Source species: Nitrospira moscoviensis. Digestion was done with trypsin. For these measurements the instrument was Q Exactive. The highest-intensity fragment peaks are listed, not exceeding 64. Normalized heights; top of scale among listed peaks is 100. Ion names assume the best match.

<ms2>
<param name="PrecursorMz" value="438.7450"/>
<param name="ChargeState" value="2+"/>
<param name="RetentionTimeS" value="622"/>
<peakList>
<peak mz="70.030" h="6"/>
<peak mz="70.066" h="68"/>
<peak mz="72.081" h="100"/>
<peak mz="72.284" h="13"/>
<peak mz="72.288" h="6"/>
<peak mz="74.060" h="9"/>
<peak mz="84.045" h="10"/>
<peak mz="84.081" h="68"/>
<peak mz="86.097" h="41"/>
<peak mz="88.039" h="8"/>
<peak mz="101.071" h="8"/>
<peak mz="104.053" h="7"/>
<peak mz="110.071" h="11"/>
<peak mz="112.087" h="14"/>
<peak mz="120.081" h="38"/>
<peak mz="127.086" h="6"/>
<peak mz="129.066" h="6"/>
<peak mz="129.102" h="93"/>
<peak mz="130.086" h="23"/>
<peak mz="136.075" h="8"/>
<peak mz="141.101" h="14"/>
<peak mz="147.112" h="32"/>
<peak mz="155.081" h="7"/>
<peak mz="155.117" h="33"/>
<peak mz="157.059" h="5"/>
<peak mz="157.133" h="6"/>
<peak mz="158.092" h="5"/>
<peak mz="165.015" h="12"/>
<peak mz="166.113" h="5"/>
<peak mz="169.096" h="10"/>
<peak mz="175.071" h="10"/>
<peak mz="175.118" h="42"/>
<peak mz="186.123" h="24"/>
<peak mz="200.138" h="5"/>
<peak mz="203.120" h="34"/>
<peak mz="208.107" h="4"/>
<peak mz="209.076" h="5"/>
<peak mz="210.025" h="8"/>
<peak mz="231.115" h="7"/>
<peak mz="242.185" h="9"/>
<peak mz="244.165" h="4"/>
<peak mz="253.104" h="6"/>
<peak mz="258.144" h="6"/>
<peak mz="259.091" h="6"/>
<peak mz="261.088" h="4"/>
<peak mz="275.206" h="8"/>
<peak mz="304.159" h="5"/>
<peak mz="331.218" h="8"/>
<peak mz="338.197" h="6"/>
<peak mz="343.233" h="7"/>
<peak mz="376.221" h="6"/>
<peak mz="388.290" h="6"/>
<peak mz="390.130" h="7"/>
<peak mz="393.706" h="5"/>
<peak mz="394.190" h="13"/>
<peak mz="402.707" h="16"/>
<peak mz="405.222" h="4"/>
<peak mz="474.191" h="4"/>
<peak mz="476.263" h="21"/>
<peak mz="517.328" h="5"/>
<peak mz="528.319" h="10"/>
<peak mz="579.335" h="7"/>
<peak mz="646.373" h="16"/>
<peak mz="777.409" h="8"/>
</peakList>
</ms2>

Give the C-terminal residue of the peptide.
Lysine, i.e. K.

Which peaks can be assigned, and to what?
* 147.112 = y1
* 275.206 = y2
* 388.290 = y3
* 517.328 = y4
* 646.373 = y5
* 777.409 = y6
* 231.115 = b2
* 129.102 = y1-H2O
* 130.086 = y1-NH3
* 203.120 = a2
* 390.130 = int(MEE)
* 72.081 = imm V
* 84.045 = imm E-H2O
* 84.081 = imm K-NH3
* 86.097 = imm L/I
* 104.053 = imm M

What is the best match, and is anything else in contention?
VMEELKK - 0.99

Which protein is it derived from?
Putative Peptidylprolyl isomerase (NITMOv2_4629, A0A0K2GJ80), residues 209 to 215.